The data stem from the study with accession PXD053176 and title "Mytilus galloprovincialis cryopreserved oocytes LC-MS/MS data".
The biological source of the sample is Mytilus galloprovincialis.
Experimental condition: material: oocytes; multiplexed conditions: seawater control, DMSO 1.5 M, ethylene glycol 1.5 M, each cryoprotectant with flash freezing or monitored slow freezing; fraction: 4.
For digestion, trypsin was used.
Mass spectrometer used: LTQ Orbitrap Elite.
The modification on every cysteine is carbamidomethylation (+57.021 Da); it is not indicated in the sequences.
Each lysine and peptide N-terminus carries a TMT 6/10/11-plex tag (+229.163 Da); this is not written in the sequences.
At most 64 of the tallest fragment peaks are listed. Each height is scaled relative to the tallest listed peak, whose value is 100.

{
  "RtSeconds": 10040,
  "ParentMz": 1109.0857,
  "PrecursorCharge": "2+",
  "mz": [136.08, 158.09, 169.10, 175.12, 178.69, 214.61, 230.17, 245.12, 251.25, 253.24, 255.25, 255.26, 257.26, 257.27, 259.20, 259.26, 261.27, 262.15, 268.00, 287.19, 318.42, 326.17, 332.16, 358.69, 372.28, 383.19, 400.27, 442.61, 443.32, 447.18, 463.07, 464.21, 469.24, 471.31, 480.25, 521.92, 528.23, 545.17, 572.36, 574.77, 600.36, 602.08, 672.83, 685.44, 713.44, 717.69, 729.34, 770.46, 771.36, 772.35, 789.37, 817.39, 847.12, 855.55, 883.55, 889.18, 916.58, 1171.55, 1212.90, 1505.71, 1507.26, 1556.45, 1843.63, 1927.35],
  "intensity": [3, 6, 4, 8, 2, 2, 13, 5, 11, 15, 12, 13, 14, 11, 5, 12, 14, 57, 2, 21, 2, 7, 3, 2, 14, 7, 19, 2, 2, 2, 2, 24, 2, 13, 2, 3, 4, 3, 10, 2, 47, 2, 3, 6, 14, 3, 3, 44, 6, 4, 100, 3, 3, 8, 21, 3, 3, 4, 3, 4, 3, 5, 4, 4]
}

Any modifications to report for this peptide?
Yes: deamidation on N17.

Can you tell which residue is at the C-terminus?
The residue is arginine (R).

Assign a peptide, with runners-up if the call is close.
GIAELGIYPAVDPLDSN(deam)SR (prob. 99%)

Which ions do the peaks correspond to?
789.37: y7, 262.15: y2, 600.36: b4, 770.46: b6, 464.21: y4, 883.55: b7, 287.19: b1, 400.27: b2, 372.28: a2, 713.44: b5, 471.31: b3, 230.17: tag ion, 572.36: a4, 855.55: a7, 175.12: y1, 383.19: PAVD internal, 326.17: DPL internal, 158.09: y1-NH3, 685.44: a5, 771.36: y7-H2O, 245.12: y2-NH3, 259.20: a1, 169.10: PA internal, 528.23: PLDSN(deam) internal, 772.35: y7-NH3, 1171.55: y11, 136.08: Imm-Y, 332.16: YPA internal, 443.32: a3, 480.25: PAVDP internal, 447.18: y4-NH3

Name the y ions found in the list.
y1, y2, y4, y7 and y11.

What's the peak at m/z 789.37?
You are looking at y7 at m/z 789.37, which corresponds to the last 7 residues (PLDSNSR), charge 1+.

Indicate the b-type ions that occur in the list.
b1, b2, b3, b4, b5, b6 and b7.

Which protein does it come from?
ATP synthase subunit beta (MGAL_10B034457, A0A8B6H7T7), residues 414 to 432; number of other genes with the same peptide: 1.